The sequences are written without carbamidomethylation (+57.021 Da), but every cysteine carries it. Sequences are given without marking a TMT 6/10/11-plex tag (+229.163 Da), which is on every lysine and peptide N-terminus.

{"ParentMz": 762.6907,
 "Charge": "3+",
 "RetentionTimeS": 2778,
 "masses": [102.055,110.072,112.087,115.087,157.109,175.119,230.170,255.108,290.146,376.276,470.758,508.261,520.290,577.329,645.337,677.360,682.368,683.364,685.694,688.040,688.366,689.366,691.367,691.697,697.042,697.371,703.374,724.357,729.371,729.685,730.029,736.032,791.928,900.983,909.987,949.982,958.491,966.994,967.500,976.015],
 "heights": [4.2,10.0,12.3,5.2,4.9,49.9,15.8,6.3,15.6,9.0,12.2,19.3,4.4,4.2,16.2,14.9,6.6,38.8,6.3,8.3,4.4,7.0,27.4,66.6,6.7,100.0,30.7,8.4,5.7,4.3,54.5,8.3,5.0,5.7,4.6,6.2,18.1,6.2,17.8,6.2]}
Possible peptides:
1. YDIYRVPS[+79.9663]RQS[+79.9663]LEDR (confidence 85%)
2. none of these (confidence 15%)
Calculated monoisotopic mass: 2285.0446 Da; Error: +2.5 ppm; Intensity explained: 29%; Cleavages seen: 5 of 14; Protein: Tight junction protein ZO-3 (Tjp3, Q9QXY1); Position in protein: 349-363; Precursor neutral mass: 2285.050 Da
Marked peaks: 730.03 [precursor-H3PO4³⁺], 175.12 [y1], 508.26 [b2], 230.17 [cleaved tag], 290.15 [y2], 112.09 [R-NH3 immonium], 470.76 [b5²⁺], 157.11 [y1-H2O], 520.29 [b6²⁺], 102.06 [E immonium]

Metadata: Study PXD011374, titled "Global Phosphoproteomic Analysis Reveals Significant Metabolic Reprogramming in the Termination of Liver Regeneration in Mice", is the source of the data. The material is from Mus musculus. The study maps protein phosphorylation in mouse liver at day 5 after partial hepatectomy, the termination phase of liver regeneration. It compares this with control liver. Samples were TMT-labelled and pooled, fractionated by high-pH reverse-phase chromatography, and phosphopeptides were enriched before LC-MS/MS. Experimental condition: material: liver; extract: phosphopeptides (IMAC enrichment). The digest was prepared with trypsin. Data were collected with HCD fragmentation on Q Exactive Plus.